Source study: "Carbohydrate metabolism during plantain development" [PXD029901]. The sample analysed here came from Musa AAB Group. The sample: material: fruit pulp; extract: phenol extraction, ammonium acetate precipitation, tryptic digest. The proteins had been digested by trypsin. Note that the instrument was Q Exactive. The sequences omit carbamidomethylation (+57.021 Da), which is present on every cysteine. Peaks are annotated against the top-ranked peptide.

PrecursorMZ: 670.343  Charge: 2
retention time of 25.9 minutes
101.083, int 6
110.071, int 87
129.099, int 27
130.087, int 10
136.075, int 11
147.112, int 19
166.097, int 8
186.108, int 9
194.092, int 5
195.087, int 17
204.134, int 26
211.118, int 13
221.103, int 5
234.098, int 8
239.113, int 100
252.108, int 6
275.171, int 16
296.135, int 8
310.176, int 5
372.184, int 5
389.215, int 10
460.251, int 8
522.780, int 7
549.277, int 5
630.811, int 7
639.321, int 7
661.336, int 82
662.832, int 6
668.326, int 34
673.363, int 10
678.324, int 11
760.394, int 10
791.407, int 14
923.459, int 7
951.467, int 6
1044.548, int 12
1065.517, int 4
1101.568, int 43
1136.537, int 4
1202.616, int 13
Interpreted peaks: 239.11: b2 | 110.07: imm(H) | 661.34: p-H2O 2+ | 1101.57: y12 | 204.13: y2 | 147.11: y1 | 275.17: y3 | 791.41: y8 | 1202.62: y13 | 211.12: a2 | 1044.55: y11 | 678.32: y7 | 389.22: y4 | 130.09: y1-NH3 | 460.25: y5 | 296.14: b3 | 522.78: y11 2+ | 951.47: b10 | 549.28: b6 | 221.10: b2-H2O | 372.18: y4-NH3 | 1065.52: b11
Proposed sequence: HTGPGVLSMANAGK (secure)
Modified residues: none